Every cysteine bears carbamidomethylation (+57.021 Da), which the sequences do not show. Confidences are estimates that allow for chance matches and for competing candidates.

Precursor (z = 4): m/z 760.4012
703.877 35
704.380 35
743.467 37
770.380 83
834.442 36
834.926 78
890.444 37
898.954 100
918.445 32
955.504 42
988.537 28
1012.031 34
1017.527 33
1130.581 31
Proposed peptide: DRVGVQDFVLLENFTSEAAFIENLRR, about even
Measured neutral mass: 3037.576 Da
Labelled peaks: 703.88 is y(12)(2+), 704.38 is y(12)(2+) isotope, 770.38 is b(7), 834.44 is y(14)(2+), 890.44 is y(15)-NH3(2+), 898.95 is y(15)(2+), 955.50 is y(16)(2+), 1012.03 is y(17)(2+)

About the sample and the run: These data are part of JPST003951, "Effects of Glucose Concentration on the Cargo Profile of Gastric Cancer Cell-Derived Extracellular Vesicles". The sample was prepared from Mus musculus. Recorded for this sample: strain: GAN-KP gastric cancer cells; material: extracellular vesicles from conditioned medium. The proteins underwent trypsin digestion. Run on Q Exactive.